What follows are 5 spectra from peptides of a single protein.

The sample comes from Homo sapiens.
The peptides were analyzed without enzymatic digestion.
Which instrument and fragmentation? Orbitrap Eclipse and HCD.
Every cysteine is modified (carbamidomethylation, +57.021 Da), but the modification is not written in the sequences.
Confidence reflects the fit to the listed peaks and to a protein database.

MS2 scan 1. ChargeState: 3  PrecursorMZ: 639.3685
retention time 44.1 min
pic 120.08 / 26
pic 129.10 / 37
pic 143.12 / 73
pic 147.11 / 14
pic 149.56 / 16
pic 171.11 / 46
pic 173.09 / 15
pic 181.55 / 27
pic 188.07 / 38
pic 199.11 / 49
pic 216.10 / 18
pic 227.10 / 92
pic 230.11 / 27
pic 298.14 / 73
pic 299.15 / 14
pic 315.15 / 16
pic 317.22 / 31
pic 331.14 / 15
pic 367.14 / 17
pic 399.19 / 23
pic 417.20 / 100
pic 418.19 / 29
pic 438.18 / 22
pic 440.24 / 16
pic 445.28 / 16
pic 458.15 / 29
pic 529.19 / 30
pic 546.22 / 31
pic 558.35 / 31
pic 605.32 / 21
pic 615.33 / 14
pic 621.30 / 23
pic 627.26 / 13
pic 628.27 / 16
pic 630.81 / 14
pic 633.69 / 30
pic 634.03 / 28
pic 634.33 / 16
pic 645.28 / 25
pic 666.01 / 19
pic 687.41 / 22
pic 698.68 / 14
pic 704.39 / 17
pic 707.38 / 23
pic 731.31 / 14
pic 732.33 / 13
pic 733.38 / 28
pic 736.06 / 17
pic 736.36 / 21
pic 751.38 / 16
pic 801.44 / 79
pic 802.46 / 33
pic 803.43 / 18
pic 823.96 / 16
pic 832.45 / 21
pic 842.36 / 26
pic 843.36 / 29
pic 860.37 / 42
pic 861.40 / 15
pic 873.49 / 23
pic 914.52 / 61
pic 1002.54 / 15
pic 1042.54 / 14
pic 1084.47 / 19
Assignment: AVVKKGGSFQLNELQGLK 99%
Ion assignments: 147.11 y(1), 317.22 y(3), 445.28 y(4), 558.35 y(5), 687.41 y(6), 801.44 y(7), 914.52 y(8), 823.96 y(15)^2, 873.49 y(16)^2, 171.11 b(2), 129.10 y(1)-18, 143.12 a(2), 633.69 prec-17^3, 120.08 F immonium

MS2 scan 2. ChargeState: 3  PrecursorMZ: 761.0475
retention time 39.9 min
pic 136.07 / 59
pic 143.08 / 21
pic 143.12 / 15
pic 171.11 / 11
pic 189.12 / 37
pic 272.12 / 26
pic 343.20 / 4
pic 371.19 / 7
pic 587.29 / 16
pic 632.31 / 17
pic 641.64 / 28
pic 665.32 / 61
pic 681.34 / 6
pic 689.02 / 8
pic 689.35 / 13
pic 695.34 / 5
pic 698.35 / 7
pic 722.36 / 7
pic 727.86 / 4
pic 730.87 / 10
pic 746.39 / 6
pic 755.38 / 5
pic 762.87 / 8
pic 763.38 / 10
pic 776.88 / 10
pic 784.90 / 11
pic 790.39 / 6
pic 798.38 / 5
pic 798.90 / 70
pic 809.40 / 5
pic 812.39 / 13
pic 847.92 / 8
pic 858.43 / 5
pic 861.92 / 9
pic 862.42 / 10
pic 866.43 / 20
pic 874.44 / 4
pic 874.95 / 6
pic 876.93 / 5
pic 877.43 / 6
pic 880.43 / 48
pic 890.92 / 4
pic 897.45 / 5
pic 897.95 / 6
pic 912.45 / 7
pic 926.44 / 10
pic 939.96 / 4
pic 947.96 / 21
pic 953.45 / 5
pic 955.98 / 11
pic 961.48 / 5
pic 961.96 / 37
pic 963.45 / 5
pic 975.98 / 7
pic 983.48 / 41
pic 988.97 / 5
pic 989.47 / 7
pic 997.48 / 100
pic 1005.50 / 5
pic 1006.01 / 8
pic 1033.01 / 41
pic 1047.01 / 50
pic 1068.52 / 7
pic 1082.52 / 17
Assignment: AAEVYGTERQPRTHYYAVAV 99%
Ion assignments: 189.12 y(2), 874.44 y(15)^2, 955.98 y(16)^2, 1005.50 y(17)^2, 143.08 b(2), 272.12 b(3), 371.19 b(4), 798.90 b(14)^2, 880.43 b(15)^2, 961.96 b(16)^2, 997.48 b(17)^2, 1047.01 b(18)^2, 1082.52 b(19)^2, 171.11 y(2)-18, 790.39 b(14)-17^2, 953.45 b(16)-17^2, 988.97 b(17)-17^2, 343.20 a(4), 755.38 prec-17^3, 136.07 Y immonium, 874.95 y(15)^2 13C, 989.47 b(17)-17^2 13C, 1006.01 y(17)^2 13C

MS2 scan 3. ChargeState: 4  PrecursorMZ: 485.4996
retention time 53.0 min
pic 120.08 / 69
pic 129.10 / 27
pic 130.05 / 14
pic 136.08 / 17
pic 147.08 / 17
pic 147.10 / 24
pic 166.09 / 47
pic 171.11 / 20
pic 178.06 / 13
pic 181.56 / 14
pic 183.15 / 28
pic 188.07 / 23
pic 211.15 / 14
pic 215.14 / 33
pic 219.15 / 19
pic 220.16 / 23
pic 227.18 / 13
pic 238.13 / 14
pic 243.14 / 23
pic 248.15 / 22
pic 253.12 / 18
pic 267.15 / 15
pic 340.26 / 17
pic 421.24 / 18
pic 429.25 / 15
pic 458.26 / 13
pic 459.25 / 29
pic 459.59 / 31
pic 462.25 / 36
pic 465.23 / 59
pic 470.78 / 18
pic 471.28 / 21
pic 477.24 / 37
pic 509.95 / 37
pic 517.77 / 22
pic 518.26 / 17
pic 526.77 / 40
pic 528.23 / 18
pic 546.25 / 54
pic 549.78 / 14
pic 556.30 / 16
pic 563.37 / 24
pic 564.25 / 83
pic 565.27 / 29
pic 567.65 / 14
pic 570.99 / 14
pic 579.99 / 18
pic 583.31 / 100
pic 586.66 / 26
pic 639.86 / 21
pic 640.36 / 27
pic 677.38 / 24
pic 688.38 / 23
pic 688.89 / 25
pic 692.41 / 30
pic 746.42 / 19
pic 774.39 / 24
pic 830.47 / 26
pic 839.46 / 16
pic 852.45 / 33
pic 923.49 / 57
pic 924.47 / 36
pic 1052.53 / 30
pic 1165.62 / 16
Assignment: KCSTSPLLEACEFLRK 99%
Ion assignments: 563.37 y(4), 692.41 y(5), 852.45 y(6), 923.49 y(7), 462.25 y(7)^2, 1052.53 y(8), 526.77 y(8)^2, 1165.62 y(9), 583.31 y(9)^2, 639.86 y(10)^2, 688.38 y(11)^2, 564.25 b(5), 774.39 b(7), 129.10 y(1)-18, 517.77 y(8)-18^2, 518.26 y(8)-17^2, 546.25 b(5)-18, 120.08 F immonium, 640.36 y(10)^2 13C

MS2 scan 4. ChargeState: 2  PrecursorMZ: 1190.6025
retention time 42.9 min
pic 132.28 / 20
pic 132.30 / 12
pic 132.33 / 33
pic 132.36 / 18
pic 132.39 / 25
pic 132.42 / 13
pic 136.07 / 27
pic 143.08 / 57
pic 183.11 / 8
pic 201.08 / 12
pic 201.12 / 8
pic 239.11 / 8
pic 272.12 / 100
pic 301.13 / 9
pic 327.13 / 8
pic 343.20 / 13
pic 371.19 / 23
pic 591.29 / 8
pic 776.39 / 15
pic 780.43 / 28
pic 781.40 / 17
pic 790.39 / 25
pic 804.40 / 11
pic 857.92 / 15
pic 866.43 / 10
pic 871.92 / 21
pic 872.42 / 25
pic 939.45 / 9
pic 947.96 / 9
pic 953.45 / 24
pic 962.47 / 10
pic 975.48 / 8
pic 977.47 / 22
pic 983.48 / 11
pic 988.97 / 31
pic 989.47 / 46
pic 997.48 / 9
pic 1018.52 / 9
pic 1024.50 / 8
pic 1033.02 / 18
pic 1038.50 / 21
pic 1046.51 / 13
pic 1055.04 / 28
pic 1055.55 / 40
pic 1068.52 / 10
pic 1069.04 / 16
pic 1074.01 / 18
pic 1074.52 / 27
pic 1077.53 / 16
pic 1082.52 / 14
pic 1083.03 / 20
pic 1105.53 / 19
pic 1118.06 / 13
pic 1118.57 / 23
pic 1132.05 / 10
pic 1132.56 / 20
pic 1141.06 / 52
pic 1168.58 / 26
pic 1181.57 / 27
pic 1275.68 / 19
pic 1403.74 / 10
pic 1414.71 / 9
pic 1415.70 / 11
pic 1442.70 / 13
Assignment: AAEVYGTERQPRTHYYAVAVV 99%
Ion assignments: 1275.68 y(11), 1403.74 y(12), 780.43 y(13)^2, 1055.04 y(18)^2, 143.08 b(2), 272.12 b(3), 371.19 b(4), 977.47 b(9), 1105.53 b(10), 997.48 b(17)^2, 1082.52 b(19)^2, 1132.05 b(20)^2, 1442.70 b(13)-17, 790.39 b(14)-17^2, 871.92 b(15)-17^2, 953.45 b(16)-17^2, 988.97 b(17)-17^2, 1038.50 b(18)-17^2, 1074.01 b(19)-17^2, 343.20 a(4), 1077.53 a(10), 201.08 int. AE, 239.11 int. TH, 301.13 int. HY, 327.13 int. YY, 136.07 Y immonium, 872.42 b(15)-17^2 13C, 989.47 b(17)-17^2 13C, 1055.55 y(18)^2 13C, 1074.52 b(19)-17^2 13C, 1083.03 b(19)^2 13C, 1132.56 b(20)^2 13C

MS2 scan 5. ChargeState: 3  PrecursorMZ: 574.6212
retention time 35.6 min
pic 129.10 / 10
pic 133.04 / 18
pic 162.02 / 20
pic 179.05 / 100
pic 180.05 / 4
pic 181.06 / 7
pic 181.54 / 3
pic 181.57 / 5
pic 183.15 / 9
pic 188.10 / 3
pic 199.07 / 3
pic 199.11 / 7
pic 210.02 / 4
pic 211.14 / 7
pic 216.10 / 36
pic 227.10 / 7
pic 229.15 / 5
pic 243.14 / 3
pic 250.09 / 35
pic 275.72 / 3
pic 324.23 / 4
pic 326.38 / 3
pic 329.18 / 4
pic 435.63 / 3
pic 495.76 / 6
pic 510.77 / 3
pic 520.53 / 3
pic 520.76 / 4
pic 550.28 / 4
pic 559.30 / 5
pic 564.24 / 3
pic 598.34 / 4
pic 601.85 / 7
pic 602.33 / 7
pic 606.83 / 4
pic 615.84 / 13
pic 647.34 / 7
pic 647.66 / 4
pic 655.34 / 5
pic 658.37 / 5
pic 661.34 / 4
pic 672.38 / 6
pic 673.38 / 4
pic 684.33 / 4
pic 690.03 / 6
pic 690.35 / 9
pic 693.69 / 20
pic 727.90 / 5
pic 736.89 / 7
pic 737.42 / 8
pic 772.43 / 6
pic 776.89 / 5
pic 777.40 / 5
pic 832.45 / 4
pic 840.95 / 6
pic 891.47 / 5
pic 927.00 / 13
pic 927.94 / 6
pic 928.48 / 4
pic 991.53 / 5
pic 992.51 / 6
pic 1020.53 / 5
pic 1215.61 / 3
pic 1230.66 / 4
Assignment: TNLKKCSTSPLLEAC 99%
Ion assignments: 179.05 y(1), 250.09 y(2), 216.10 b(2), 329.18 b(3), 832.45 b(7), 1020.53 b(9), 559.30 b(10)^2, 1230.66 b(11), 615.84 b(11)^2, 736.89 b(13)^2, 684.33 y(6)-18, 199.07 b(2)-17, 550.28 b(10)-18^2, 606.83 b(11)-18^2, 727.90 b(13)-18^2, 188.10 a(2), 183.15 int. PL-28, 211.14 int. PL, 243.14 int. LE, 324.23 int. PLL, 133.04 C(cam) immonium, 180.05 y(1) 13C

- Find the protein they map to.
  Lactotransferrin (LTF, P02788).

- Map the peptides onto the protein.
  AAEVYGTERQPRTHYYAVAV (97-116), AAEVYGTERQPRTHYYAVAVV (97-117), AVVKKGGSFQLNELQGLK (115-132), TNLKKCSTSPLLEAC (691-705), KCSTSPLLEACEFLRK (695-710).

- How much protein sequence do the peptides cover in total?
  56 of 710 residues covered (8%).